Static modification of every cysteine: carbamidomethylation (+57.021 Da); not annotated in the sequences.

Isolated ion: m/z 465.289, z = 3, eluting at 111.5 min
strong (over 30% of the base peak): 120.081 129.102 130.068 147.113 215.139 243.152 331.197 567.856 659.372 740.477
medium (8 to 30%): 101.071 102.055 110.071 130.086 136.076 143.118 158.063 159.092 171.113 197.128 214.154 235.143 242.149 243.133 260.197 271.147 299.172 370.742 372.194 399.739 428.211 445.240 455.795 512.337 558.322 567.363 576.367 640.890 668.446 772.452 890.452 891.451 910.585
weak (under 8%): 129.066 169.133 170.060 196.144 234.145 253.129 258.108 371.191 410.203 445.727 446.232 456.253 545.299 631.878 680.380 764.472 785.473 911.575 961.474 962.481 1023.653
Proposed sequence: LEQLGIPRQVLK
Conf.: firm, 99%
Alternatives: -
Modified residues: none
Source protein: Rho GTPase-activating protein 1 (ARHGAP1, Q07960)
Taxon: Homo sapiens
Order not fixed by the main ion series: G5-I6, P7-V10
Annotated peaks: 101.071 immonium Q, 102.055 immonium E, 129.102 y1-H2O, 130.086 y1-NH3, 147.113 y1, 215.139 a2, 243.133 b2, 260.197 y2, 299.172 QLG internal, 370.742 y6²⁺, 371.191 b3, 428.211 EQLG internal, 455.795 y8²⁺, 512.337 y9²⁺, 567.856 y10-NH3²⁺, 576.367 y10²⁺, 631.878 y11-H2O²⁺, 640.890 y11²⁺, 740.477 y6, 910.585 y8

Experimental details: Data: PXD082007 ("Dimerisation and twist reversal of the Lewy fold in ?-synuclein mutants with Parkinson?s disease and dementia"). Organism of origin: Homo sapiens. Conditions of this sample: material: brain; extract: sarkosyl-insoluble fraction; clinical group: Parkinson's disease; method: label-free LC-MS/MS, Q Exactive Plus. enzyme=trypsin. The method of fragmentation was HCD.